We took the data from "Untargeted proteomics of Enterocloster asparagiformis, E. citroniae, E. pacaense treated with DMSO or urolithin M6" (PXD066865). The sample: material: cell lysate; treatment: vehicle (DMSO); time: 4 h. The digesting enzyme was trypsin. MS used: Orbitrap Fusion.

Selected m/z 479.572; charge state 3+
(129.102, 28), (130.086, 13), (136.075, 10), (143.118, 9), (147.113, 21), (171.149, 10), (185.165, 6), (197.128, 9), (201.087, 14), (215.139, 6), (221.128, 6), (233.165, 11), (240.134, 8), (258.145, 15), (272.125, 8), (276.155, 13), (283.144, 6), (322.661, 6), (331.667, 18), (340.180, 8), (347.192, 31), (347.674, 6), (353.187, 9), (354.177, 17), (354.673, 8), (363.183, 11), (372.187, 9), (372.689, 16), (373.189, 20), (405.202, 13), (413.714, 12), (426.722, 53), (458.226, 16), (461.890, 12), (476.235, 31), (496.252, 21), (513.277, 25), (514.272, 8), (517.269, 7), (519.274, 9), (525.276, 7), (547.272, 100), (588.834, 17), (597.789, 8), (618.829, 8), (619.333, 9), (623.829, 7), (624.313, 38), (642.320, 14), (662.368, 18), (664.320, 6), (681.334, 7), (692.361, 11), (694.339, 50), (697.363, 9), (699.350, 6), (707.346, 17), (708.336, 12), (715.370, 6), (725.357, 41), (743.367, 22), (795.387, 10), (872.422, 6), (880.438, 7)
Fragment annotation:
ion	m/z
y1	147.113
y2	276.155
y3	347.192
y4	476.235
y5	547.272
y6	694.339
y6++	347.674
y7	795.387
y10++	597.789
b5	642.320
b6	743.367
b6++	372.187
y1-H2O	129.102
y1-NH3	130.086
y2-H2O	258.145
y4-H2O	458.226
b4-H2O	496.252
b5-H2O	624.313
b6-H2O	725.357
b6-H2O++	363.183
b7-H2O	872.422
a2	215.139
a6	715.370
internal AE	201.087
internal AEA	272.125
internal LRDQ	513.277
Likeliest peptide: ELRDQTFAEAEK
Estimated confidence: 99%
Modified residues: none | Elemental formula: C61H97N17O23 | Matched intensity: 57% | Order not shown by the fragments: E1-L2, R3-Q5